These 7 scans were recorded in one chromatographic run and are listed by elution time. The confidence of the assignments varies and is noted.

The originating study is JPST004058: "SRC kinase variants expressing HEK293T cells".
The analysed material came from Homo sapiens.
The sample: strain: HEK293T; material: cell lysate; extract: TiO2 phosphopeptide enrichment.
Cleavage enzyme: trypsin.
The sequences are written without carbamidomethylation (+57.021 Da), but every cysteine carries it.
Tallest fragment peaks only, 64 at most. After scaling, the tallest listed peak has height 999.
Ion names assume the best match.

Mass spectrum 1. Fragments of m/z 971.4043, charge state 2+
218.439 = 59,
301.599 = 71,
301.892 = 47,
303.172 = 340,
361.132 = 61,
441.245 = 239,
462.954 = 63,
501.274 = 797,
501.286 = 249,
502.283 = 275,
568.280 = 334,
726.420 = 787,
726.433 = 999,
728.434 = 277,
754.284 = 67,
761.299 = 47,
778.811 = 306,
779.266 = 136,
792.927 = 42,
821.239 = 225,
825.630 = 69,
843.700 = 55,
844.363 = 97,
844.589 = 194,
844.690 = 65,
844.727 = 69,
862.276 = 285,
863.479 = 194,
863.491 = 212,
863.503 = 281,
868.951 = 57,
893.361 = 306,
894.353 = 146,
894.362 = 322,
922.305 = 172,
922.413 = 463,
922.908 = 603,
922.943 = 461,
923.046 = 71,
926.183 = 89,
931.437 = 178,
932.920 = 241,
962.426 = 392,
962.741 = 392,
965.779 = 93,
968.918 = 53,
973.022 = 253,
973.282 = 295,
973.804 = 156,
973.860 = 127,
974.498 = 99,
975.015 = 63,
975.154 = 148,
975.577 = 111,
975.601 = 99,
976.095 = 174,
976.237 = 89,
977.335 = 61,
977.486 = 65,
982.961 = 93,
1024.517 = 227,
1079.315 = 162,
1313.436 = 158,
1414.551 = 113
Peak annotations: 303.172: y2 | 501.274: y4 | 726.420: y6 | 863.479: y7 | 893.361: y13 2+ | 1079.315: b8 | 1313.436: b10 | 922.413: precursor-H3PO4 2+ | 922.908: precursor-H3PO4 2+ isotope
Best match: GVTECY(+79.97)ECHPKPTQR - 70%; else GVT(+79.97)ECYECHPKPTQR - 20%

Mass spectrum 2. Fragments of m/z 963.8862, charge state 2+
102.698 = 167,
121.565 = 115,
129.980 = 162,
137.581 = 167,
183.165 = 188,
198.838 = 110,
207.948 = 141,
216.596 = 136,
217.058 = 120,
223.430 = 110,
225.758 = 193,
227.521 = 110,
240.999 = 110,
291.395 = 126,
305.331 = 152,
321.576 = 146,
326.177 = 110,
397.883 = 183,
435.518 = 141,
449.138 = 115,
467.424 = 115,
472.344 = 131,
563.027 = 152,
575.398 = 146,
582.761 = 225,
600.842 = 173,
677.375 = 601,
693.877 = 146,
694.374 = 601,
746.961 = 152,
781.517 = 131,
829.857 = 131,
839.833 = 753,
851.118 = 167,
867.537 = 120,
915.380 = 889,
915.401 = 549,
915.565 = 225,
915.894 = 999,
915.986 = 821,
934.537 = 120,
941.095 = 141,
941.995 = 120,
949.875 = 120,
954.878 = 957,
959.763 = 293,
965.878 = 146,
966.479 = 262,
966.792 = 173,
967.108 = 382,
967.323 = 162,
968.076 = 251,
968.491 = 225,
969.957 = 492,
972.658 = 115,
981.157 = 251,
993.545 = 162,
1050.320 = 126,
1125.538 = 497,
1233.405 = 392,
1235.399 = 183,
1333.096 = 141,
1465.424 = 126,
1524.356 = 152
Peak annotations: 1233.405: y9 | 694.374: b6 | 954.878: precursor-H2O 2+
Best match: IHTGERPY(+79.97)ACPDCDR - 60%

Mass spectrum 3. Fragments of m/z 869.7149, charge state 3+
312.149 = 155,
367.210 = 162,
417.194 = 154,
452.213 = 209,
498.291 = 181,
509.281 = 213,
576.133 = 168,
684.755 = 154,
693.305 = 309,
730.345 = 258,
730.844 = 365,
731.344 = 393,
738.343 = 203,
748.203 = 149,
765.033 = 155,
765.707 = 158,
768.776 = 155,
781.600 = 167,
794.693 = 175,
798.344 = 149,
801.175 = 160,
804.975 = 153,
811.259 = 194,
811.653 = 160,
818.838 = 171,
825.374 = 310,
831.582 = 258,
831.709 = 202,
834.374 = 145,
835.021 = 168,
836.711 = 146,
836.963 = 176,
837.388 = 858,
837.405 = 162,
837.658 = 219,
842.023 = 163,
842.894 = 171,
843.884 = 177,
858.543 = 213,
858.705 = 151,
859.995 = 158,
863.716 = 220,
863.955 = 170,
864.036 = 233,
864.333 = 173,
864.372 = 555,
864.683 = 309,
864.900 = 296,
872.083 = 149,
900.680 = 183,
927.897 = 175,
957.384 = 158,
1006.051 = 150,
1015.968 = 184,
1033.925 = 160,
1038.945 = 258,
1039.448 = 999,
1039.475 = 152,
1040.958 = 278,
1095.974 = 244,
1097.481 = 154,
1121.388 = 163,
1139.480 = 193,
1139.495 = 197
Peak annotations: 509.281: y4 | 730.345: y12 2+ | 842.894: y14 2+ | 1038.945: y17 2+ | 1095.974: y18 2+ | 1139.495: y19 2+ | 417.194: b4 | 834.374: y14-NH3 2+ | 312.149: b3-H2O | 738.343: b7-H2O | 825.374: b8-H3PO4 | 863.716: precursor-H2O 3+ | 864.036: precursor-NH3 3+ | 730.844: y12 2+ isotope | 731.344: y12 2+ 2nd isotope | 864.372: precursor-NH3 3+ isotope
Best match: DTLSNPQS(+79.97)PQPSPY(+79.97)NSPKPQHK - 30%; else DTLSNPQS(+79.97)PQPSPYNS(+79.97)PKPQHK - 30%; else DTLSNPQS(+79.97)PQPS(+79.97)PYNSPKPQHK - 20%

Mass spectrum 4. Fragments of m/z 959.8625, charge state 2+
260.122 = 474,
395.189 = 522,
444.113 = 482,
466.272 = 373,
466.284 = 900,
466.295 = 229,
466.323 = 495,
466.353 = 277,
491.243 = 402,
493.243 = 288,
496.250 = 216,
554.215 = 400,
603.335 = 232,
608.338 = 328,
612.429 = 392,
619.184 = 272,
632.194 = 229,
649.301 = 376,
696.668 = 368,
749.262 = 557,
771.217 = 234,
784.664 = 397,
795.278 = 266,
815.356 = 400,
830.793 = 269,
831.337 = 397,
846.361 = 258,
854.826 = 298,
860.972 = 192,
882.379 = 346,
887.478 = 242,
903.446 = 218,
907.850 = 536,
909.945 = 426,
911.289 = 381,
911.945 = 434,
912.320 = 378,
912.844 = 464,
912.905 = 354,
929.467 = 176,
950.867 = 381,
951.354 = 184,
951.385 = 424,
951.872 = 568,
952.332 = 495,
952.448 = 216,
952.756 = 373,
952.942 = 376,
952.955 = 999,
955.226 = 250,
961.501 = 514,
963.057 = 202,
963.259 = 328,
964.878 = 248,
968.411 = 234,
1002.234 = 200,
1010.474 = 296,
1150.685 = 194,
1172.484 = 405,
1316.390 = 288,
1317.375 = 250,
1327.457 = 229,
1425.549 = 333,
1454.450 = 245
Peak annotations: 466.272: y4 | 603.335: y5 | 846.361: y6 | 1172.484: y8 | 260.122: b3 | 632.194: b5 | 1316.390: b9 | 951.354: precursor-NH3 2+
Best match: STAY(+79.97)EDYYY(+79.97)HPPPR - 50%; else STAY(+79.97)EDY(+79.97)YYHPPPR - 25%; else S(+79.97)TAYEDYYY(+79.97)HPPPR - 5%

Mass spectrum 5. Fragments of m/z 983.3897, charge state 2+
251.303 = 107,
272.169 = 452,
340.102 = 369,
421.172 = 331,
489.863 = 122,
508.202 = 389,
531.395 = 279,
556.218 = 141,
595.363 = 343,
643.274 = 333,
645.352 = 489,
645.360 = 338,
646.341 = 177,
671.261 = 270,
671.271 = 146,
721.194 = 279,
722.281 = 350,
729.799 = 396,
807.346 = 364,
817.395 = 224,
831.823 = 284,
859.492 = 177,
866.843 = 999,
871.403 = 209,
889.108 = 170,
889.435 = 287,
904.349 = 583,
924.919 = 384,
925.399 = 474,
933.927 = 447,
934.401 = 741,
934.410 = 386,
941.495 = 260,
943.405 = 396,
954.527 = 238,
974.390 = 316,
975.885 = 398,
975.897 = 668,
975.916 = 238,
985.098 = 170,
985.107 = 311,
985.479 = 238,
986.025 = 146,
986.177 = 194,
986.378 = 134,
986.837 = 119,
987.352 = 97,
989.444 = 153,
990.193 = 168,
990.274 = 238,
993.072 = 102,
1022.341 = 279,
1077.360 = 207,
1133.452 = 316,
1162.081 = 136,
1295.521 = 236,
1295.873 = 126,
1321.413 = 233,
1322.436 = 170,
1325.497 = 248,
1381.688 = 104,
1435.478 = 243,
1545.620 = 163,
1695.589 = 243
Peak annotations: 272.169: y2 | 645.352: y6 | 889.435: y8 | 1295.521: y10 | 729.799: y11 2+ | 1545.620: y12 | 421.172: b4 | 508.202: b5 | 671.271: b6 | 1077.360: b8 | 1321.413: b10 | 1435.478: b12 | 871.403: y8-H2O | 643.274: a6 | 934.401: precursor-H3PO4 2+ | 974.390: precursor-H2O 2+
Best match: AYADSYYY(+79.97)EDGGMKPR - 55%; else AYADSYY(+79.97)YEDGGMKPR - 35%

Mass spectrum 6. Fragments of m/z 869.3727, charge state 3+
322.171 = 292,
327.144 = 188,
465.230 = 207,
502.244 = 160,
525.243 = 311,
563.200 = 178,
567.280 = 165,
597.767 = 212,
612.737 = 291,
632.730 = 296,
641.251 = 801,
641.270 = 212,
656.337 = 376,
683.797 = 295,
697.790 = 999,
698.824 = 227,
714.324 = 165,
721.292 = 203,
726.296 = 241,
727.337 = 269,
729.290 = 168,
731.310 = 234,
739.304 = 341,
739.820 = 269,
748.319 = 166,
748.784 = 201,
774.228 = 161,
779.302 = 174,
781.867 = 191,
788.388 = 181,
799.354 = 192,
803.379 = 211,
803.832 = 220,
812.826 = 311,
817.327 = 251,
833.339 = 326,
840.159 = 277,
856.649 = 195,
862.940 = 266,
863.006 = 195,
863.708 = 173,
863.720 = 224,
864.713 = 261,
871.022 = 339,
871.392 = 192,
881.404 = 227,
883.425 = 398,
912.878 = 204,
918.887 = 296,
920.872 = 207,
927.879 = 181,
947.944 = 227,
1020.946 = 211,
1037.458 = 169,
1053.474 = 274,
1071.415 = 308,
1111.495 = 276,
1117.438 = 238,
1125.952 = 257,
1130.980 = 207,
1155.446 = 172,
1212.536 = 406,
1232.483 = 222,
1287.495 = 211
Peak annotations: 465.230: y5 | 881.404: y8 | 1111.495: y10 | 1212.536: y11 | 727.337: y14 2+ | 612.737: b10 2+ | 641.251: b11 2+ | 697.790: b12 2+ | 748.319: b13 2+ | 812.826: b14 2+ | 927.879: b16 2+ | 597.767: y11-H2O 2+ | 632.730: b11-NH3 2+ | 739.304: b13-H2O 2+ | 803.832: b14-H2O 2+ | 918.887: b16-H2O 2+ | 863.708: precursor-NH3 3+
Best match: VEHNQSY(+79.97)SQAGITETEWTSGSSK - 85%
Chemical formula: C106H161N30O45P | Precursor error: -0.3 ppm

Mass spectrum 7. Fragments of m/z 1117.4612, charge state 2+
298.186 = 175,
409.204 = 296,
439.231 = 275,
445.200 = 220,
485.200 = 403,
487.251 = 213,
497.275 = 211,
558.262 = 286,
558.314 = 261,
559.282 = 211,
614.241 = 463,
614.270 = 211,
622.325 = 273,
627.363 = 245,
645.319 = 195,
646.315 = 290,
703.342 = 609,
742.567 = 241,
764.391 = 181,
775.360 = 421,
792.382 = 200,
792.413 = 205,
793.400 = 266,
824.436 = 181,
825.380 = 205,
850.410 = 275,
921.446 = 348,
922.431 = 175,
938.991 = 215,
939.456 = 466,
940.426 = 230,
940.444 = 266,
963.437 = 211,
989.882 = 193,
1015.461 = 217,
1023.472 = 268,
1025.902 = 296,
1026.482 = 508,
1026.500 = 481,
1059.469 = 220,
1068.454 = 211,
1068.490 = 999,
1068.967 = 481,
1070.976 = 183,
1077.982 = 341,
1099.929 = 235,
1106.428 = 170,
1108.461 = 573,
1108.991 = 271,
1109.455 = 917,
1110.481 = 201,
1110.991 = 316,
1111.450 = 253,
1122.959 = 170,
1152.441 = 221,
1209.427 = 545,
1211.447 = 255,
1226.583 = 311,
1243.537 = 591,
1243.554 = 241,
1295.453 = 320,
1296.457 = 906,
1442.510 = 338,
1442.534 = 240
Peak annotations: 485.200: y4 | 614.241: y5 | 1295.453: y11 | 1442.534: y12 | 989.882: y17 2+ | 645.319: b7 | 792.382: b8 | 939.456: b9 | 1026.482: b10 | 1243.537: b12 | 439.231: b5-H2O | 775.360: b8-NH3 | 921.446: b9-H2O | 922.431: b9-NH3 | 764.391: a8 | 1068.454: precursor-H3PO4 2+ | 1108.461: precursor-H2O 2+
Best match: ALASNTSFFSGCS(+79.97)PIEEEAH - 90%
Chemical formula: C92H137N24O37PS | Precursor error: +2.0 ppm